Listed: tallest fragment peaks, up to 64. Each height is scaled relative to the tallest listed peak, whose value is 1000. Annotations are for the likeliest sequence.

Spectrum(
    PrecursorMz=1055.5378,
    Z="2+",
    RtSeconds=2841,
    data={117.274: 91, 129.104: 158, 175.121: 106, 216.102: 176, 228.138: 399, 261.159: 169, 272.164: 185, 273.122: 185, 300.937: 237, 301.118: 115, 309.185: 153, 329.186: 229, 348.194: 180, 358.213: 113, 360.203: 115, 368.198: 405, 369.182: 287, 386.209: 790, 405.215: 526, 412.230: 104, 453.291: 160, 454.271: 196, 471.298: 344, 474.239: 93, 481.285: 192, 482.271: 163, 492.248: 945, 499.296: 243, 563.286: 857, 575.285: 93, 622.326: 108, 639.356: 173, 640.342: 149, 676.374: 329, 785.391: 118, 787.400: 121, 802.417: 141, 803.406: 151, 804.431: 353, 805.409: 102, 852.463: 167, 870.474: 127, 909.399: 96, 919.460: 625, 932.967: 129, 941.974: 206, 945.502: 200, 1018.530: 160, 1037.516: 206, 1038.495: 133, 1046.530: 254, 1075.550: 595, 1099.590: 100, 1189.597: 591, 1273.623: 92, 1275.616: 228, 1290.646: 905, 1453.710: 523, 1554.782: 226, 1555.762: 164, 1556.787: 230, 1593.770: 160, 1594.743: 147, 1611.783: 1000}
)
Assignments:
261.159: y2
348.194: y3
405.215: y4
492.248: y5
563.286: y6
676.374: y7
804.431: y8
919.460: y9
1018.530: y10
1075.550: y11
1189.597: y12
1290.646: y13
1453.710: y14
1611.783: y16
941.974: y19^2
228.138: b2
329.186: b3
386.209: b4
499.296: b5
129.104: y1-18
474.239: y5-18
787.400: y8-17
1273.623: y13-17
1593.770: y16-18
1594.743: y16-17
932.967: y19-18^2
368.198: b4-18
369.182: b4-17
481.285: b5-18
482.271: b5-17
639.356: b7-18
640.342: b7-17
802.417: b8-18
803.406: b8-17
358.213: a4
471.298: a5
1046.530: precursor-18^2
216.102: NT internal
272.164: TGI internal
273.122: NTG internal
Leading candidate: LNTGIGTYTNGVDQLASGSNK
How sure: 99%
PTMs: none | Molecular formula: C88H144N26O34 | Neutral mass: 2109.061 Da | Order not shown by the fragments: L1-N2, G6-T7, N20-K21

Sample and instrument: The sample: material: bacterial cells; medium: meat simulation medium; time: exponential growth phase. Protease for the digest: trypsin. Instrument: Q Exactive HF-X; fragmentation: HCD.